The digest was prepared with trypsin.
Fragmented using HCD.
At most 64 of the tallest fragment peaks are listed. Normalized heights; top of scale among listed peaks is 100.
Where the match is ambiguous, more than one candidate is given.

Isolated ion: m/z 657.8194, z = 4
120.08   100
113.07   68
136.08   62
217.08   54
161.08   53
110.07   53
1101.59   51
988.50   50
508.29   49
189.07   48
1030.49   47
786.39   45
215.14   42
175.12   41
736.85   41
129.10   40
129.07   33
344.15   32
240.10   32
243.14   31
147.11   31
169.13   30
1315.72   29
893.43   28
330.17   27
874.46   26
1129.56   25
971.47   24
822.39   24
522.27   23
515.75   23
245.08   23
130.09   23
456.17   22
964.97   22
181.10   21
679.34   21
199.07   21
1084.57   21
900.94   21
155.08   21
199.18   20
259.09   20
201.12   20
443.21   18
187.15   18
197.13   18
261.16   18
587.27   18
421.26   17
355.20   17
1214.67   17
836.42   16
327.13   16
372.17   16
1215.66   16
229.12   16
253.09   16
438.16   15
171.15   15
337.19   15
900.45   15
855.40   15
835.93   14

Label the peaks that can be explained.
120.08 [F immonium], 136.08 [Y immonium], 110.07 [H immonium], 1030.49 [y9], 786.39 [y14^2], 736.85 [y13^2], 129.10 [y1-H2O], 344.15 [internal-VDE], 240.10 [b2-H2O], 147.11 [y1], 893.43 [y8], 330.17 [y6^2], 1129.56 [y10], 822.39 [y7], 522.27 [y5], 515.75 [y9^2], 130.09 [y1-NH3], 456.17 [b4-H2O], 964.97 [y17^2], 679.34 [y12^2], 900.94 [y16^2 M+1], 261.16 [y2], 587.27 [b5], 327.13 [b3-H2O], 900.45 [y16^2]

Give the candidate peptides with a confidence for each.
EQSEIIEEVVDEVVHAYHGGFNK
Probability: 0.99

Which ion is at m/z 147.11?
The peak at m/z 147.11 is y1: the last residue (K), charge 1+.

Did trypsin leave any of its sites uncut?
None present.

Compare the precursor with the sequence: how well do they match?
Theoretical m/z = 657.8199, thus error = -0.7 ppm.